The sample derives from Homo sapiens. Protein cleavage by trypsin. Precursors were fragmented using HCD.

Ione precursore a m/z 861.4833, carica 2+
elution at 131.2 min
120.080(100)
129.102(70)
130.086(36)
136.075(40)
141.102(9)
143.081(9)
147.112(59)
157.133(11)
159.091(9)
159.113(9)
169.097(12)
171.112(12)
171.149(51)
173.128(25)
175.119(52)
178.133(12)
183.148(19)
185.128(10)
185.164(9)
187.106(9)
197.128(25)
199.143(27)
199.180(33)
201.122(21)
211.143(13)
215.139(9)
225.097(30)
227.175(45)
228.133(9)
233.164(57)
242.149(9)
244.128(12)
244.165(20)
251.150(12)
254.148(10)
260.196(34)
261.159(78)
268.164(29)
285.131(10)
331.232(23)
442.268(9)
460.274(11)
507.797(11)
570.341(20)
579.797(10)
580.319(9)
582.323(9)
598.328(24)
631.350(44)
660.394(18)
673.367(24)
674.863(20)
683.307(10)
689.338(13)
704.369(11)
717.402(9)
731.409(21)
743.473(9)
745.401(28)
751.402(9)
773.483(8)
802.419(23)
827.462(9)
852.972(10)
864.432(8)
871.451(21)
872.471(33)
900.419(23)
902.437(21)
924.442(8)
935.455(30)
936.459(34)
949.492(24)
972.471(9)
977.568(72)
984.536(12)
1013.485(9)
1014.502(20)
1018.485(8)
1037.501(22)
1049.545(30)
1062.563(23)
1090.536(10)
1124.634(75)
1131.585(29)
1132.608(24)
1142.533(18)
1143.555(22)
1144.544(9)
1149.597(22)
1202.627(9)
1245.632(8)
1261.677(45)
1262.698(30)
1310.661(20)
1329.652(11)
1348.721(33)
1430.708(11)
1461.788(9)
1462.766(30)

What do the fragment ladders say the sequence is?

For the precursor at m/z 861.4833 in charge state 2+, the neutral mass is 1720.952 Da.

In the y series, reading runs from the C-terminus and begins at water plus a proton (19.018):
y1 147.112: +128.094 = K
y2 260.196: +113.084 = L/I
y3 331.232: +71.036 = A
y4 460.274: +129.042 = E
y6 660.394: +200.120 = possibly L/I + S, or T + V (order not shown)
y7 773.483: +113.089 = L/I
y9 977.568: +204.085 = possibly F + G (order not shown)
y10 1124.634: +147.066 = F
y11 1261.677: +137.043 = H
y12 1348.721: +87.044 = S
y13 1461.788: +113.067 = L/I
Gap from the last y ion to MH+: 260.17 = possibly F + L/I (order not shown)

b series, N-terminal residue first, counted from a proton (1.007):
b2 261.159: +260.152 = possibly F + L/I (order not shown)
b ion 598.328: +337.169 = unidentified residues
b ion 745.401: +147.073 = F
b ion 802.419: +57.018 = G
b ion 949.492: +147.073 = F
b ion 1062.563: +113.071 = L/I
b ion 1149.597: +87.034 = S
b ion 1262.698: +113.101 = L/I
b ion 1462.766: +200.068 = possibly A + E (order not shown)
The last b ion falls 241.18 short of MH+ minus water, which corresponds to possibly K + L/I (order not shown)

These singly charged ions give only part of the sequence: [260.152]LSHFGFLSLEALK. Mass does not tell L from I, so L stands for either.

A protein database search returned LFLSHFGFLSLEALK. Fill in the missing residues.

- LF: calculated 260.152, observed 260.152
The whole peptide comes to 1720.955 Da, against 1720.952 measured.

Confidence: very strong
Fragment matches: 120.08 immonium F | 129.10 y1-H2O | 130.09 y1-NH3 | 147.11 y1 | 157.13 int AL-CO | 173.13 int LS-CO | 185.13 int AL | 201.12 int LS | 225.10 int SH | 233.16 a2 | 260.20 y2 | 261.16 b2 | 331.23 y3 | 442.27 y4-H2O | 460.27 y4 | 570.34 a5 | 580.32 b5-H2O | 598.33 b5 | 631.35 y11++ | 660.39 y6 | 674.86 y12++ | 717.40 a6 | 731.41 y13++ | 745.40 b6 | 773.48 y7 | 802.42 b7 | 852.97 precursor-NH3++ | 949.49 b8 | 977.57 y9 | 1062.56 b9 | 1124.63 y10 | 1131.59 b10-H2O | 1149.60 b10 | 1261.68 y11 | 1262.70 b11 | 1348.72 y12 | 1461.79 y13 | 1462.77 b13